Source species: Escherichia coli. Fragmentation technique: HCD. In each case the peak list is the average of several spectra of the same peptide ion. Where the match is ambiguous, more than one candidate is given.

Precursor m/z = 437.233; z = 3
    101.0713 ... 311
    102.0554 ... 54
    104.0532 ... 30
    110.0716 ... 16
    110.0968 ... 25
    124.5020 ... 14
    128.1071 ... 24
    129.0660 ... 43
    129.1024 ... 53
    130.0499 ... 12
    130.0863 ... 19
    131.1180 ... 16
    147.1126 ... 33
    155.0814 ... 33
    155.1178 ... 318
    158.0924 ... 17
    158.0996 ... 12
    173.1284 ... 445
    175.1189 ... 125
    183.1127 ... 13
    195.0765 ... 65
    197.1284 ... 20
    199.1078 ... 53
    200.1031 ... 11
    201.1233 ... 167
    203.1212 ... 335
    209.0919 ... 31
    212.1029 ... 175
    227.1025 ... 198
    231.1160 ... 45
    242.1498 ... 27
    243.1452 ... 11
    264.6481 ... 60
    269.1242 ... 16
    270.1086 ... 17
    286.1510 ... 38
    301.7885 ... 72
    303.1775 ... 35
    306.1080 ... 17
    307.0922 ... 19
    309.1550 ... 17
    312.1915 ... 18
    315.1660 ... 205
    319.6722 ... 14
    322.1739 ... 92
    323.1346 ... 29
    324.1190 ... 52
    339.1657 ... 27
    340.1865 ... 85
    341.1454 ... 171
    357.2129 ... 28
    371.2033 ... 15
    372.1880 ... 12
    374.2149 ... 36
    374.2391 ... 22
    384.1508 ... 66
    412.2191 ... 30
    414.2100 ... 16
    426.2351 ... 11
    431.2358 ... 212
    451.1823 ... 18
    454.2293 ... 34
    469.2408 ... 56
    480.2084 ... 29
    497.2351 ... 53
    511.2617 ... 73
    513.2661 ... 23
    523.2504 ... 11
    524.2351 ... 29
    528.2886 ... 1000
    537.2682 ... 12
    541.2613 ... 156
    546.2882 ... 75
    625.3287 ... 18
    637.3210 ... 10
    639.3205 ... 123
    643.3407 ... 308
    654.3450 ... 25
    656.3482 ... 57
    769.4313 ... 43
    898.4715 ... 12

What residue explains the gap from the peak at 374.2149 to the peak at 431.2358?
Taking the difference yields 57.0209, in agreement with glycine (G), residue mass 57.0215.

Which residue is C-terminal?
R, that is, arginine.

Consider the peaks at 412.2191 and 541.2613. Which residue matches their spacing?
Gap 129.0422: glutamate (E), residue mass 129.0426.

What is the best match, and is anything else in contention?
TVNPEIQPGAQR
Estimated probability: 0.99

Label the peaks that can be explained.
528.2886 = y5; 173.1284 = a2; 101.0713 = Imm-Q; 431.2358 = y4; 315.1660 = b3; 227.1025 = internal-PE; 212.1029 = internal-NP; 341.1454 = internal-NPE; 201.1233 = b2; 541.2613 = b5; 175.1189 = y1; 639.3205 = y6-NH3; 322.1739 = internal-PEI-H2O; 340.1865 = internal-PEI; 546.2882 = y10-H2O²⁺; 511.2617 = y5-NH3; 264.6481 = y5²⁺; 656.3482 = y6; 102.0554 = Imm-E; 199.1078 = internal-PE-CO; 769.4313 = y7; 129.0660 = internal-GA; 286.1510 = y2-NH3; 374.2149 = y3; 303.1775 = y2; 454.2293 = internal-NPEI; 155.0814 = internal-PG; 209.0919 = internal-PE-H2O; 412.2191 = b4; 524.2351 = b5-NH3; 323.1346 = internal-NPE-H2O; 242.1498 = internal-IQ; 654.3450 = b6; 513.2661 = a5; 158.0924 = y1-NH3; 414.2100 = y4-NH3; 183.1127 = b2-H2O; 898.4715 = y8; 200.1031 = internal-AQ; 523.2504 = b5-H2O; 637.3210 = b6-NH3

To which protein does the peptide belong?
High-affinity zinc uptake system protein ZnuA (znuA, P39172), residues 226 to 237.

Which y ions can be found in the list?
y1, y2, y3, y4, y5, y6, y7 and y8.

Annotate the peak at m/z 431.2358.
The ion at m/z 431.2358 is y4, corresponding to the last 4 residues (GAQR), charge 1+.